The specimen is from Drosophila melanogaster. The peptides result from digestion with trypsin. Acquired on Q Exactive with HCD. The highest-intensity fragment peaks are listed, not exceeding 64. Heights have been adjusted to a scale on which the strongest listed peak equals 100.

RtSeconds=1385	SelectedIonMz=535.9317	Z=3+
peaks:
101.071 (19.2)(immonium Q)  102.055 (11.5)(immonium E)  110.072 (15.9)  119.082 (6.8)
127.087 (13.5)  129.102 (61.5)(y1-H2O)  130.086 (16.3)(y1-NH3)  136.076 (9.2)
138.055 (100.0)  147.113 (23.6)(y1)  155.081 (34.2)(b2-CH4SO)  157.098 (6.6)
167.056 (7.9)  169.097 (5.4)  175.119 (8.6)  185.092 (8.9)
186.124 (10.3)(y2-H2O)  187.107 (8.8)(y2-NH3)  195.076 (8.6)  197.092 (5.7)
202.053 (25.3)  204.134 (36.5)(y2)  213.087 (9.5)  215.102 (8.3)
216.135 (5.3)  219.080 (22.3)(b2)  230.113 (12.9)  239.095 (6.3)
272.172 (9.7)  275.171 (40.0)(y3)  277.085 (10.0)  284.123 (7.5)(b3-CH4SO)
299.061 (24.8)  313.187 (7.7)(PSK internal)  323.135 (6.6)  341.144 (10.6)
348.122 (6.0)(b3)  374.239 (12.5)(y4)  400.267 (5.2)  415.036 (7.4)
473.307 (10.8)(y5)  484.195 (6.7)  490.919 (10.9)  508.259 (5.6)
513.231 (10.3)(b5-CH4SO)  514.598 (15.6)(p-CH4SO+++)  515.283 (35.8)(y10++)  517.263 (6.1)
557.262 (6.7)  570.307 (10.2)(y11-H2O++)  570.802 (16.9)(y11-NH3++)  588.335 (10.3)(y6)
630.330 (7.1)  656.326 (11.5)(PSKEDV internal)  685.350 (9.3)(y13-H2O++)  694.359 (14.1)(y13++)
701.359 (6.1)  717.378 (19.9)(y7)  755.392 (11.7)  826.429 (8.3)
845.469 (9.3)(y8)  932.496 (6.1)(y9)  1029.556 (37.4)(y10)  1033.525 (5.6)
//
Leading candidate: AM(+15.99)ETQPSKEDVVAGK (99%)
Formula: C66H112N18O26S; Calculated mass: 1604.7716 Da; Bonds covered: 12 of 14; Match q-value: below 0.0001; Source protein: Zinc finger protein 593 homolog (CG3224, Q9W3Y0); Position in protein: 116-130; Measured neutral mass: 1604.773 Da